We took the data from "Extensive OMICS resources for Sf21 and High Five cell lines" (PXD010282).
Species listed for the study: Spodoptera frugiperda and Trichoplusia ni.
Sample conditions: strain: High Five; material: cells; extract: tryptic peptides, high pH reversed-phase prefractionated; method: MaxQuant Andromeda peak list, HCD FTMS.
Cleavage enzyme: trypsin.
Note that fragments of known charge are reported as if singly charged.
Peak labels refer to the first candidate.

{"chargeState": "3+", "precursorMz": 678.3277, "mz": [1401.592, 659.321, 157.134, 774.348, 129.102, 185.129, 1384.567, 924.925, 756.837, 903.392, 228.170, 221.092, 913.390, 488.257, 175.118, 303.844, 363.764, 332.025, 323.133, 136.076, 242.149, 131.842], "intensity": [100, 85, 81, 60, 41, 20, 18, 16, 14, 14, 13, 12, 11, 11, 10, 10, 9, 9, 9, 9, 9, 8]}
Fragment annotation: y13 1401.59, y6 659.32, a2 157.13, y7 774.35, b2 185.13, y13-NH3 1384.57, y17²⁺ 924.93, y14-NH3²⁺ 756.84, y8 903.39, internal VK 228.17, internal GY 221.09, y4 488.26, y1 175.12, imm(Y) 136.08, b3 242.15
Top hit: ALGYVKPASENEDGNNAQR
Match confidence: 90%
Molecular formula: C84H133N27O32; Calculated mass: 2031.9610 Da; Bond coverage: 8 of 18; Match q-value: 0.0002; Protein: Cleavage and polyadenylation specificity factor subunit 4 (LOC113497864, A0A7E5VYL7); Position in protein: 225-243; Stretches of unproven order: A1-L2, Y4-K6, P7-N11, G14-N15, N16-Q18